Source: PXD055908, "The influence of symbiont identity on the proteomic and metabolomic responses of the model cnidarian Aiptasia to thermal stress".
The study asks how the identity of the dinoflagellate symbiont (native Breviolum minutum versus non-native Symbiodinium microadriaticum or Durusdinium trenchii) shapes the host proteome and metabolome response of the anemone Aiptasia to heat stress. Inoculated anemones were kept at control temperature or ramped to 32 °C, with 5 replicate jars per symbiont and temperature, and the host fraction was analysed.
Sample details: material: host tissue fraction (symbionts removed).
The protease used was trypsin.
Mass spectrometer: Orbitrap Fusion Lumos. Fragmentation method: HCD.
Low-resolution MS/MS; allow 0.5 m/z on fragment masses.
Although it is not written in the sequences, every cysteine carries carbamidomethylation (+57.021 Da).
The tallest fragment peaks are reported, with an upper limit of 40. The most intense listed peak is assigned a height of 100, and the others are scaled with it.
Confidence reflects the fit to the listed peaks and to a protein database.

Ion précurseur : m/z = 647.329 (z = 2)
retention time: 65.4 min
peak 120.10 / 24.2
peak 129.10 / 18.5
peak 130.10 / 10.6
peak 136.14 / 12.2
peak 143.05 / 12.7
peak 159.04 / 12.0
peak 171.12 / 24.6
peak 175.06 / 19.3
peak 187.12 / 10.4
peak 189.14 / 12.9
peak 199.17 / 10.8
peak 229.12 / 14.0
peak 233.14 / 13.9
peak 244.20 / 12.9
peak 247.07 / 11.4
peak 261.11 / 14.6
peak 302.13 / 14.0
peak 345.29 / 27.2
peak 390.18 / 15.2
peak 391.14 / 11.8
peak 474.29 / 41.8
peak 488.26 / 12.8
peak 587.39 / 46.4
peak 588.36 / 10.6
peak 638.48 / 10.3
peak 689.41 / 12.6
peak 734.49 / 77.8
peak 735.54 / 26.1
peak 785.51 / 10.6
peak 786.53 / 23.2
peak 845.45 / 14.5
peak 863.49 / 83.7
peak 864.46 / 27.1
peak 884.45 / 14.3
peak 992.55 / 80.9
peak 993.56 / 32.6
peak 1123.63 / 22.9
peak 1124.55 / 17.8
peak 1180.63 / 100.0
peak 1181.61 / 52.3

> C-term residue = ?
Arginine, symbol R.

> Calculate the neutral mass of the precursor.
1292.643 Da, found by subtracting 1.00728 from the m/z and multiplying the difference by 2.

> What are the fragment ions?
175.06  y1 +R
345.29  y3 +GL
474.29  y4 +E
587.39  y5 +I
734.49  y6 +F
863.49  y7 +E
992.55  y8 +E
1123.63  y9 +M
1180.63  y10 +G
171.12  b2 +IG
302.13  b3 +M
845.45  y7-H2O
689.41  b6-H2O
143.05  a2
638.48  precursor-H2O++
120.10  imm(F)
588.36  y5 isotope
735.54  y6 isotope
864.46  y7 isotope
993.56  y8 isotope
1124.55  y9 isotope
1181.61  y10 isotope

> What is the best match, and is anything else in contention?
IGMEEFIEGLR (prob. 0.99)

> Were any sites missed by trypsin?
It has none.

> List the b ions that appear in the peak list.
b2 and b3.